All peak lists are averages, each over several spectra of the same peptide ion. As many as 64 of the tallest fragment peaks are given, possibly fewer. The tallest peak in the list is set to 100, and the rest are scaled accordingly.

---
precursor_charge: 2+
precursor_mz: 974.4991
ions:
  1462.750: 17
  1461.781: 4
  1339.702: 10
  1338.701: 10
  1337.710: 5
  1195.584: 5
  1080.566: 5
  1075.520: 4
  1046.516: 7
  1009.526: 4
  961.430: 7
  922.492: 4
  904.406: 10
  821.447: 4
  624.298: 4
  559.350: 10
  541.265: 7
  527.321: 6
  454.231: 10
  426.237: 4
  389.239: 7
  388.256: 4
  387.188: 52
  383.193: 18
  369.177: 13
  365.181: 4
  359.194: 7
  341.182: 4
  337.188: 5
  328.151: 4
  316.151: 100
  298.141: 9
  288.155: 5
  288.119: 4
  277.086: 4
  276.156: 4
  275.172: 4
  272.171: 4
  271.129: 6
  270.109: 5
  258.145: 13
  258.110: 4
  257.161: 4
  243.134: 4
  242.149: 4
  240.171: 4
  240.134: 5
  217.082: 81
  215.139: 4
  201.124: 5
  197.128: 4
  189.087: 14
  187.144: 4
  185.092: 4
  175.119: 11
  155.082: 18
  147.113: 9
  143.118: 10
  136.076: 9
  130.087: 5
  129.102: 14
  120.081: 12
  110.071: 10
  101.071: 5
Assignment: SEVAVPGIDASTFDGIIQ(deam)K (confident, 99%)
Modified residues: deamidation on Q18
Molecular formula: C86H138N20O31
Explained intensity: 70%
Bond coverage: 13 of 18
Residues the ladder does not order: S1-E2, P6-I8, F13-D14, G15-I16
Fragment assignments: {"147.113": "y1+", "276.156": "y2+", "389.239": "y3+", "559.350": "y5+", "821.447": "y7+", "922.492": "y8+", "1009.526": "y9+", "1080.566": "y10+", "1195.584": "y11+", "1462.750": "y14+", "217.082": "b2+", "316.151": "b3+", "387.188": "b4+", "129.102": "y1-H2O+", "130.087": "y1-NH3+", "258.145": "y2-H2O+", "298.141": "b3-H2O+", "369.177": "b4-H2O+", "189.087": "a2+", "288.155": "a3+", "359.194": "a4+", "155.082": "int PG", "197.128": "int VP", "215.139": "int IQ(deam)-CO", "243.134": "int IQ(deam)", "383.193": "int PGID", "454.231": "int PGIDA", "541.265": "int PGIDAS", "120.081": "imm F"}

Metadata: The sample was prepared from Escherichia coli. These are HCD spectra.